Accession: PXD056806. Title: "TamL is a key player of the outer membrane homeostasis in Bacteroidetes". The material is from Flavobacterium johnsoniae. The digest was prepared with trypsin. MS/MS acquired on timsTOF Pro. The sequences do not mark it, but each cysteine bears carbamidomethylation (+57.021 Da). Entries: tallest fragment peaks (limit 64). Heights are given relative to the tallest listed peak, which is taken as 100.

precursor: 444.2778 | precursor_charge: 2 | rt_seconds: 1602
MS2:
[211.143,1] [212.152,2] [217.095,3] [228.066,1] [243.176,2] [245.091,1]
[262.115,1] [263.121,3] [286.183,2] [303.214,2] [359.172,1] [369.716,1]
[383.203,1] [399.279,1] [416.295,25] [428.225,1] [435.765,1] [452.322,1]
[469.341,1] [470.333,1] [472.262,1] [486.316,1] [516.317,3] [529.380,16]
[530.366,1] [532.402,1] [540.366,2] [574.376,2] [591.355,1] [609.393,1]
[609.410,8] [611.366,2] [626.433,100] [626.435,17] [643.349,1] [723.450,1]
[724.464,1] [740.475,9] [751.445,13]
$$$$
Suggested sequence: FNPILKR
Estimated confidence: confident
Modified residues: none
Share of listed intensity explained: 37%
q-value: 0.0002
Protein match: Large ribosomal subunit protein bL33 (rpmG, A5F9Z0)
Species: Flavobacterium johnsoniae
Peak assignments: 245.091 [b2-NH3], 262.115 [b2], 286.183 [y2-NH3], 303.214 [y2], 359.172 [b3], 416.295 [y3], 435.765 [parent-NH3^2], 452.322 [int(PILK)], 472.262 [b4], 529.380 [y4], 609.410 [y5-NH3], 626.435 [y5], 723.450 [y6-NH3], 740.475 [y6]